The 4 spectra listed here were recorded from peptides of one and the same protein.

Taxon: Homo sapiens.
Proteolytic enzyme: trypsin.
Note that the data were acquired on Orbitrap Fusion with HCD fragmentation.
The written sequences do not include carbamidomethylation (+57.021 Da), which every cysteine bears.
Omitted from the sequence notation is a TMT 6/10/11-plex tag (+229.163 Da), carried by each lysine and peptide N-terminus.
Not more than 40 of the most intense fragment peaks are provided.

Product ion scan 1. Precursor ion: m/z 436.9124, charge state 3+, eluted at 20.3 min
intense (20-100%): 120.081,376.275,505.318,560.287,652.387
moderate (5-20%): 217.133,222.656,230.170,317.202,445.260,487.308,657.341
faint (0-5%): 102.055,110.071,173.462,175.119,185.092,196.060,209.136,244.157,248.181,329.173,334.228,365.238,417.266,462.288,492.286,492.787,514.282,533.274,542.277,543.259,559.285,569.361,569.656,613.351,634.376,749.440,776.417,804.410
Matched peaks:
- 102.055: E immonium
- 120.081: F immonium
- 230.170: tag ion
- 244.157: y2-H2O²⁺
- 317.202: b1
- 376.275: y1
- 417.266: a2
- 445.260: b2
- 487.308: y2-H2O
- 505.318: y2
- 542.277: b3-H2O
- 543.259: b3-NH3
- 560.287: b3
- 634.376: y3-H2O
- 652.387: y3
- 657.341: b4
- 749.440: y4
- 776.417: a5
- 804.410: b5
Call: SQDPFEK, 0.99

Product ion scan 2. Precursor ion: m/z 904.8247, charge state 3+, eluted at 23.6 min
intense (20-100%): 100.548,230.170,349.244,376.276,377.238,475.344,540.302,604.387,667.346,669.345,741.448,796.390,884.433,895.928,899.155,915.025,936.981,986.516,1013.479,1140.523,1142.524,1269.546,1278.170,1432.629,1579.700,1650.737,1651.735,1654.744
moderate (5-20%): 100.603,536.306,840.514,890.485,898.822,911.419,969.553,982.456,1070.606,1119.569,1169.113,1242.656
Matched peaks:
- 230.170: tag ion
- 349.244: a1
- 376.276: y1
- 377.238: b1
- 475.344: y2
- 604.387: y3
- 741.448: y4
- 840.514: y5
- 884.433: b5
- 898.822: precursor-H2O³⁺
- 899.155: precursor-NH3³⁺
- 915.025: y11²⁺
- 936.981: b11²⁺
- 969.553: y6
- 986.516: b12²⁺
- 1070.606: y7
- 1119.569: b14²⁺
Call: FTQYDKNTWTEVHEVK, 0.99
Probable second peptide in the scan: FYEGTADEMCK, charge 2, m/z 904.93; its peaks: y2 536.306, b2 540.302, y3 667.346, b3 669.345, y4 796.390, y5 911.419, y6 982.456, b7 1013.479, y8 1140.523, b8 1142.524, y10 1432.629

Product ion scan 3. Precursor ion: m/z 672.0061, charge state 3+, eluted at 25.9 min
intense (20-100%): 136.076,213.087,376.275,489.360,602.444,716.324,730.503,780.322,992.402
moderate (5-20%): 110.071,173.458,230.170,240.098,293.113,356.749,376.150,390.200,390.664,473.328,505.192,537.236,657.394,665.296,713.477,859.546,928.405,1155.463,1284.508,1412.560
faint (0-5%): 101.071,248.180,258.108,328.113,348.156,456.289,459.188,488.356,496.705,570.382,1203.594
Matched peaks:
- 101.071: Q immonium
- 136.076: Y immonium
- 213.087: int(DP)
- 230.170: tag ion
- 240.098: int(EQ-H2O)
- 258.108: int(EQ)
- 293.113: int(YE)
- 328.113: int(DPD)
- 376.150: int(PDY)
- 376.275: y1
- 390.200: b1
- 489.360: y2
- 505.192: int(PDYE)
- 537.236: b2
- 602.444: y3
- 665.296: b3
- 713.477: y4-NH3
- 716.324: b4-CH4SO
- 730.503: y4
- 780.322: b4
- 859.546: y5
- 928.405: b6-CH4SO
- 992.402: b6
- 1155.463: b7
- 1284.508: b8
- 1412.560: b9
Call: CM[Oxidation]QDPDYEQLLK, 0.99

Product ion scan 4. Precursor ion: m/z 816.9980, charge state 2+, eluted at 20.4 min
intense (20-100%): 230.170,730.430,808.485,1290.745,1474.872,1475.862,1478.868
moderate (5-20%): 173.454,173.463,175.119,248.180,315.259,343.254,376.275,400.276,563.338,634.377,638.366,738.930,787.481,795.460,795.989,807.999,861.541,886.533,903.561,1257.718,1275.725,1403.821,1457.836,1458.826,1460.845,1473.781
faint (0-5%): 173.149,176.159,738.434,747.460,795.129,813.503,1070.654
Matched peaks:
- 230.170: tag ion
- 315.259: a1
- 343.254: b1
- 376.275: y1
- 400.276: b2
- 563.338: b3
- 634.377: b4
- 730.430: y4
- 747.460: b5
- 808.485: precursor-NH3²⁺
- 886.533: y5
- 903.561: b6
- 1070.654: y7
- 1257.718: b9
- 1290.745: y9
Call: LGYALRPQEK, 0.99

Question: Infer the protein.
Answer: L-amino-acid oxidase (IL4I1, Q96RQ9).

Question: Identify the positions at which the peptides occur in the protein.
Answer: SQDPFEK (29-35), CMQDPDYEQLLK (36-47), FTQYDKNTWTEVHEVK (138-153), LGYALRPQEK (166-175).

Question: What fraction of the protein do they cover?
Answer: The protein has 567 residues and they cover 45 of them (8%).